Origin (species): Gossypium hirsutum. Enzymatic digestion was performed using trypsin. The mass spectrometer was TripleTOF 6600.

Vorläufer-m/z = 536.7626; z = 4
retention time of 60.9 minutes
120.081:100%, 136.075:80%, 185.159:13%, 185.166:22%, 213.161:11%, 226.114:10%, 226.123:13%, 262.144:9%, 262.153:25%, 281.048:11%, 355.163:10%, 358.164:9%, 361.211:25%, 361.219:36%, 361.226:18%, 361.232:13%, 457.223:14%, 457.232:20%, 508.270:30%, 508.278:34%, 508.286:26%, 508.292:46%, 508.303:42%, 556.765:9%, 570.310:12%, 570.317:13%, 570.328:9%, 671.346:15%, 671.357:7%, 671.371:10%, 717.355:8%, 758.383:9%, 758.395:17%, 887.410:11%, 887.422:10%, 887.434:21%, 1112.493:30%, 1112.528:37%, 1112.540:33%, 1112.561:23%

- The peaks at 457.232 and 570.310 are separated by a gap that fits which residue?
  Gap of 113.078 observed, consistent with residue mass 113.084 for leucine or isoleucine (L/I).

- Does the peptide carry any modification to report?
  No, nothing to report.

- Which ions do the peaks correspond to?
  262.153 (y2), 361.219 (y3), 508.286 (y4), 671.346 (y5), 758.383 (y6), 887.422 (y7), 1112.540 (y9), 556.765 (y9²⁺), 213.161 (b2), 457.232 (b4), 570.310 (b5), 1112.528 (b10-NH3), 185.166 (a2), 355.163 (int(PQE)), 120.081 (imm(F)), 136.075 (imm(Y))

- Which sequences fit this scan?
  LVDEIFNSNPQESYFVSR
Probability: 99%
Runners-up: n/a